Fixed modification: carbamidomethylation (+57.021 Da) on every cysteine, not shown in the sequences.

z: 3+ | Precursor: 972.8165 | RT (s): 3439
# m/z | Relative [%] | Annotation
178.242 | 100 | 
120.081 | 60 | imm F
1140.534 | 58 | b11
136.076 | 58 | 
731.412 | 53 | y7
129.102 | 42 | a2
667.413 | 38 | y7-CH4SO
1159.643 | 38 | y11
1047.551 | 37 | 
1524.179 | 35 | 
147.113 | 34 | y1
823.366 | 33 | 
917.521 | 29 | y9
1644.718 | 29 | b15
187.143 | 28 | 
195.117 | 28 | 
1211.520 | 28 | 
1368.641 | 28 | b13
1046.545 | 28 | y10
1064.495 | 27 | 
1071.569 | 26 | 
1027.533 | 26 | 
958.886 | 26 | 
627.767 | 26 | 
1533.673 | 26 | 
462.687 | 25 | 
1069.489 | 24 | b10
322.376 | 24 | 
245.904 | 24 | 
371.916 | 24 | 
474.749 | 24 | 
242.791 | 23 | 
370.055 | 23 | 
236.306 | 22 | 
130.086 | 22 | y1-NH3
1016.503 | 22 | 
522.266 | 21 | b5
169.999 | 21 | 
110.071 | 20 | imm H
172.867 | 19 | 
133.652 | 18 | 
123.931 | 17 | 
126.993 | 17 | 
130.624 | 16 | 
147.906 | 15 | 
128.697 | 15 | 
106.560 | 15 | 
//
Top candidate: VGDHLLFDDGALDM(ox)EIIESVGPM(ox)LVAK (90%)
Chemical formula: C128H206N30O43S2
Precursor error: -0.7 ppm
Intensity explained: 38%
Order not shown by the fragments: V1-L5, L6-G10, L12-D13, M14-E15, S19-V20, G21-A26

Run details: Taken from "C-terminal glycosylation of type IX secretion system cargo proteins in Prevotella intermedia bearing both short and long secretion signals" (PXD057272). The specimen is from Prevotella intermedia ATCC 25611 = DSM 20706. Conditions of this sample: strain: ATCC 25611; medium: brain-heart infusion and tryptic soy broth with hemin, vitamin K and cysteine; time: 24 h growth. Digestion of the proteins employed trypsin. Instrument | Orbitrap Fusion Lumos.